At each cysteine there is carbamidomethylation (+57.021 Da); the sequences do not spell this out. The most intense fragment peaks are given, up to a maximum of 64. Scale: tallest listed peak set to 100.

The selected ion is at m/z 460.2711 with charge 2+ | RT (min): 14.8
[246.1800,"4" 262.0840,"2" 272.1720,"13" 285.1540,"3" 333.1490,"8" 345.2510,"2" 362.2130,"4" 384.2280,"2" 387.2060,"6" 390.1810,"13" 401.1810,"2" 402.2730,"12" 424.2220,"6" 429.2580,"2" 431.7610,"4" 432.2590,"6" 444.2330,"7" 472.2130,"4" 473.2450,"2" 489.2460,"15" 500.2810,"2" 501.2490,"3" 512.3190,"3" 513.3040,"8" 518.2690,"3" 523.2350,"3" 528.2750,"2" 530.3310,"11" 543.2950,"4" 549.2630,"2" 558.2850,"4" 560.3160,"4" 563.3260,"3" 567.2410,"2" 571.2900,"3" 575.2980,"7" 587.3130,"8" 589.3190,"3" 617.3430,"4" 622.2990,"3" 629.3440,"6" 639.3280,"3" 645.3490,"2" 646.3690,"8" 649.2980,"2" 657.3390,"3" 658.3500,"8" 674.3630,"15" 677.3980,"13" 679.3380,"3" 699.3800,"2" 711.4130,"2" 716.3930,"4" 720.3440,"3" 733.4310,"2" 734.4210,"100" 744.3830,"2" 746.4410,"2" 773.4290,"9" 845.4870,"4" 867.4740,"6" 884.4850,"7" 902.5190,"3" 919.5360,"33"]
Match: GKGFQGVVK
Confidence in the match: 99%
Modifications: none
Calculated mass: 918.5287 Da
Error: -1.1 ppm
Source protein: Large ribosomal subunit protein uL3 (rplC, A5FMY1)
Location: 114-122
Taxon: Flavobacterium johnsoniae
Labelled peaks: [(246.1800, "y(2)"), (285.1540, "int QGV"), (345.2510, "y(3)"), (390.1810, "int GFQG"), (402.2730, "y(4)"), (431.7610, "y(8)^2"), (501.2490, "b(5)-NH3"), (513.3040, "y(5)-NH3"), (518.2690, "b(5)"), (530.3310, "y(5)"), (575.2980, "b(6)"), (646.3690, "a(7)"), (657.3390, "b(7)-NH3"), (674.3630, "b(7)"), (677.3980, "y(6)"), (734.4210, "y(7)"), (773.4290, "b(8)"), (845.4870, "y(8)-NH3"), (919.5360, "prec")]

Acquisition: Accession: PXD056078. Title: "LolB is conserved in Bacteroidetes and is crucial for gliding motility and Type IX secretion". The origin of the sample is Flavobacterium johnsoniae. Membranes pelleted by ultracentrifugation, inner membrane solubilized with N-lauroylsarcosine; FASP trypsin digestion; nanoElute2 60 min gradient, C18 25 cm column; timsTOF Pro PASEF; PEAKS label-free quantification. The proteins had been digested by trypsin. Spectra were acquired on timsTOF Pro.